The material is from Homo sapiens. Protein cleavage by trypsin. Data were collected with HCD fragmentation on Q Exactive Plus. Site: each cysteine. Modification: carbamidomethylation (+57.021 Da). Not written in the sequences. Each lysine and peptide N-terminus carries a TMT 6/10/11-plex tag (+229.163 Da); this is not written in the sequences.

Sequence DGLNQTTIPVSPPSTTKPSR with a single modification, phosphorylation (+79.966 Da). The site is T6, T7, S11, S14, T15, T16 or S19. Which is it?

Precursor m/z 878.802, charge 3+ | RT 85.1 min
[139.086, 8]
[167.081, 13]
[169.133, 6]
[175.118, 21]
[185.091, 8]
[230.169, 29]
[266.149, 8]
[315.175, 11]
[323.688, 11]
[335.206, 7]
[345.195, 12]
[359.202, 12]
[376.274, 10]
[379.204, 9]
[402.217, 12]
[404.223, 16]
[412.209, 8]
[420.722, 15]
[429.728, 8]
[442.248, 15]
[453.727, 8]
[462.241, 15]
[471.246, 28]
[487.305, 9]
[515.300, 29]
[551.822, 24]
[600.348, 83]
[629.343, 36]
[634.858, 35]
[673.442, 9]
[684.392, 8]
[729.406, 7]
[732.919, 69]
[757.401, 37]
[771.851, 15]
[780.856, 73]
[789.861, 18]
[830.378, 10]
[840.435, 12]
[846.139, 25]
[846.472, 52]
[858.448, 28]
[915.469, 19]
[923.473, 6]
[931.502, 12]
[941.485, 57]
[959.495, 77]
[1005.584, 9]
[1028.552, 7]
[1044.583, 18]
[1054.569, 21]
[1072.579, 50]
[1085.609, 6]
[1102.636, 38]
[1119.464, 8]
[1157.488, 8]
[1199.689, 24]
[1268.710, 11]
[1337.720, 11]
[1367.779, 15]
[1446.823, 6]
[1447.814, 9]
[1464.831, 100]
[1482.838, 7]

The peptide is DGLNQTTIPVS(+79.97)PPSTTKPSR, with the modification on S11. Fits S11, not S14: y_9++ at 600.348, y_8 at 1102.636 and y_9 at 1199.689. With the modification on S11 there is a fit to b_7 at 959.495 and b_8 at 1072.579; with it on T7 there is not. Looking at y_9++ at 600.348, y_8 at 1102.636 and y_9 at 1199.689, the match is with S11, not with T15.

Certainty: secure
Assigned peaks: internal PS-H2O = 167.081, y_1 = 175.118, internal PS = 185.091, cleaved tag = 230.169, b_1 = 345.195, y_3 = 359.202, b_2 = 402.217, a_3 = 487.305, b_3 = 515.300, y_8++ = 551.822, y_9++ = 600.348, b_4 = 629.343, y_10-H3PO4++ = 634.858, y_11-H3PO4++ = 684.392, a_5 = 729.406, y_12-H3PO4++ = 732.919, b_5 = 757.401, b_6-H2O = 840.435, prec-H3PO4+++ = 846.139, prec-H3PO4+++ isotope = 846.472, b_6 = 858.448, a_7 = 931.502, b_7-H2O = 941.485, b_7 = 959.495, y_7 = 1005.584, a_8 = 1044.583, b_8-H2O = 1054.569, b_8 = 1072.579, y_8-NH3 = 1085.609, y_8 = 1102.636, y_9 = 1199.689, b_10 = 1268.710, b_11-H3PO4 = 1337.720, y_11-H3PO4 = 1367.779, y_12-H3PO4 = 1464.831